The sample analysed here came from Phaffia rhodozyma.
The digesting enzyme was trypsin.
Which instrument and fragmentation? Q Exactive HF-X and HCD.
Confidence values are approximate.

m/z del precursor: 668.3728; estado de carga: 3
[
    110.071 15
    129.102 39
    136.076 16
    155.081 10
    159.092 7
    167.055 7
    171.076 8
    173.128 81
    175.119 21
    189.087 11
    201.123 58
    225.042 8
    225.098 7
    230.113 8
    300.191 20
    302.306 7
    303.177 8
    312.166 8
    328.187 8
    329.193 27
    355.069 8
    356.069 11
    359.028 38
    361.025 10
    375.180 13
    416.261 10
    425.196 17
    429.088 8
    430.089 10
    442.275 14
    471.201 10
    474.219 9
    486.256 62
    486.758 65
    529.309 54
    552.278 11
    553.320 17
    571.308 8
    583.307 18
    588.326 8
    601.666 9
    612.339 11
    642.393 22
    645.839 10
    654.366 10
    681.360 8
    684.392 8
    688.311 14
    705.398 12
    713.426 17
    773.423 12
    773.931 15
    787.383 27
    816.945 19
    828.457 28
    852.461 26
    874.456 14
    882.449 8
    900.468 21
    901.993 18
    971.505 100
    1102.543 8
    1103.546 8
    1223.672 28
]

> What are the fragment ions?
110.071 = immonium H, 155.081 = internal PG, 173.128 = a2, 175.119 = y1, 201.123 = b2, 225.098 = internal SH, 300.191 = b3, 312.166 = y3-NH3, 329.193 = y3, 442.275 = y4, 529.309 = y5, 588.326 = b13(2+), 601.666 = y19(3+), 612.339 = y13(2+), 642.393 = y6, 645.839 = b14(2+), 681.360 = b15(2+), 713.426 = y7, 773.423 = y16(2+), 773.931 = y16(2+) iso1, 816.945 = y17(2+), 828.457 = y8, 852.461 = y18(2+), 901.993 = y19(2+), 1223.672 = y13

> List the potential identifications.
SIVASHGKPGAGLDALSLPGR, 0.99
Likely also present: SEKEVDVLMPGYTHLQR/3 at m/z 668.01, with 303.177 = y2, 416.261 = y3, 474.219 = b4, 553.320 = y4, 654.366 = y5, 688.311 = b6, 787.383 = b7, 874.456 = y7, 900.468 = b8, 971.505 = y8, 1102.543 = y9